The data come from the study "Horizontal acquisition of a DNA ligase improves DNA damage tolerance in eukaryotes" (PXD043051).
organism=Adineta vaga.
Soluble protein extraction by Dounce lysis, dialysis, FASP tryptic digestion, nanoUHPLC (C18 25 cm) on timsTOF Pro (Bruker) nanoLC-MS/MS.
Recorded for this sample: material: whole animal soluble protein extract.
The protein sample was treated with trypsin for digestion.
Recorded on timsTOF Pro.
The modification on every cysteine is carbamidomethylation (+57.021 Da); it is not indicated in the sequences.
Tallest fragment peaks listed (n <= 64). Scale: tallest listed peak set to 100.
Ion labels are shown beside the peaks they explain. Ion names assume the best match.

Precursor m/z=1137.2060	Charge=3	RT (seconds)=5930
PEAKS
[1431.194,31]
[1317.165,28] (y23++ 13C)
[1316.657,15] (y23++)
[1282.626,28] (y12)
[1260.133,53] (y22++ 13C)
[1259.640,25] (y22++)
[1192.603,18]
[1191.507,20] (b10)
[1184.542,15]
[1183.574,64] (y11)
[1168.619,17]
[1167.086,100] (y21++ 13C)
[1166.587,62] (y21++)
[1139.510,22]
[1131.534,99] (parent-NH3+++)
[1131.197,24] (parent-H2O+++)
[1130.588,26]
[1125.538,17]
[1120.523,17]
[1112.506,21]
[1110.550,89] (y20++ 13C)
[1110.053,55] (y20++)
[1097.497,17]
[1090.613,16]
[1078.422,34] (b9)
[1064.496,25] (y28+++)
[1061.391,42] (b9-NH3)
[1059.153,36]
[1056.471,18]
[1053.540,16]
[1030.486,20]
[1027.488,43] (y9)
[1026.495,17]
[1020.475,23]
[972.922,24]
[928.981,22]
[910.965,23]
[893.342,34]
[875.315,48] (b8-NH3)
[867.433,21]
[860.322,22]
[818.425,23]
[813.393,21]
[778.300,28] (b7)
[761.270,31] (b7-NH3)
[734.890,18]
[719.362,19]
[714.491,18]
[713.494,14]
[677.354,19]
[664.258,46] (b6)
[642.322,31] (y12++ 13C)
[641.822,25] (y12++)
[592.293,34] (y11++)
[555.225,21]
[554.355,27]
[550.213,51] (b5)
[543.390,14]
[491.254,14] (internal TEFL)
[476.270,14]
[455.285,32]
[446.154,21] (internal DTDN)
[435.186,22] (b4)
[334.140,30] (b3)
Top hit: AFDTDNNNWIDFTEFLLAVGVSQHGNLEDK
How sure: strong
Next best: none found
PTMs: none
Elemental formula: C152H221N39O51
Precursor mass error: +1.8 ppm
Share of listed intensity explained: 62%
Cleavages seen: 12 of 29
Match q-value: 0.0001
Precursor neutral mass: 3408.596 Da
Residues the ladder does not order: A1-F2, D11-A18, G20-V21, S22-K30
Likely also present: DLIIVSNNCGVDDFGLGLLLK, 2+, precursor 1138.11. Ions: 455.285 is b4, 543.390 is y5, 554.355 is b5, 713.494 is y7, 1090.613 is y10